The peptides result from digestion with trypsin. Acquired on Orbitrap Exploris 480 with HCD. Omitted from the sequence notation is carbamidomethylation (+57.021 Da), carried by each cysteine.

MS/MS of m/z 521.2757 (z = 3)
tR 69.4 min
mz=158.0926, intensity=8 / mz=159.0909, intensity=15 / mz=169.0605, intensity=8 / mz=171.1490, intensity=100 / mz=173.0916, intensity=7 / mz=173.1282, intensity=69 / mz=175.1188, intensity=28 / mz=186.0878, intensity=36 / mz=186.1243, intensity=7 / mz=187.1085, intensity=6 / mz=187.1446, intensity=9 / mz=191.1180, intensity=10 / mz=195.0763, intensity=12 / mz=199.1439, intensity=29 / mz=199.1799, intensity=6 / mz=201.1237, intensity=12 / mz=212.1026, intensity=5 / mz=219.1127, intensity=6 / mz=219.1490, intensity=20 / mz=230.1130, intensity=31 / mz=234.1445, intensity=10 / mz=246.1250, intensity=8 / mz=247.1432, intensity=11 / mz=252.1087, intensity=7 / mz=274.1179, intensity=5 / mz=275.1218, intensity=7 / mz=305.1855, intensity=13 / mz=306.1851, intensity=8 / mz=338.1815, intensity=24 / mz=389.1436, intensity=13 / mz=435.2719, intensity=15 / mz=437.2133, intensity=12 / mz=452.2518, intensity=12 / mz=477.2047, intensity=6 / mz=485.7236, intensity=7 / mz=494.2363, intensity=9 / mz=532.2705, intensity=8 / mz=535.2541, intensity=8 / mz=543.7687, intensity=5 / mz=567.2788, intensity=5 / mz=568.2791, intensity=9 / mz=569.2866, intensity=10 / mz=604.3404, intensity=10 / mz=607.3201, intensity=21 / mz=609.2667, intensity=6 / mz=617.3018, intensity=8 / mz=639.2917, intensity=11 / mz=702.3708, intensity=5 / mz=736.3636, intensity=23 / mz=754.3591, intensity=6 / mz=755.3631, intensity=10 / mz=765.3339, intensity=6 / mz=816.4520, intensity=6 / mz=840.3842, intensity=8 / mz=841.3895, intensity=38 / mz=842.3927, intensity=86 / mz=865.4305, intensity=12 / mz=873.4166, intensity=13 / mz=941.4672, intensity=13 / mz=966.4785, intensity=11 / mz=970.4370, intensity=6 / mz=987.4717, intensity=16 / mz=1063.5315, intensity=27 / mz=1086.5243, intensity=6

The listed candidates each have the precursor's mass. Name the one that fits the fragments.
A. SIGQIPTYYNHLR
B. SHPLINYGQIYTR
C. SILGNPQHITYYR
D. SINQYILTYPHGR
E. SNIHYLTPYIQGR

A.

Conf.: 99%
Annotated peaks: 173.1282: a2, 175.1188: y1, 1063.5315: y8, 201.1237: b2, 865.4305: y6, 966.4785: y7, 158.0926: y1-17, 532.2705: y8^2, 702.3708: y5
Probably mixed in: TQVFVNHEGDLFR, 3+, precursor 521.26. Ions: 230.1130: b2, 435.2719: y3, 607.3201: y5, 736.3636: y6, 873.4166: y7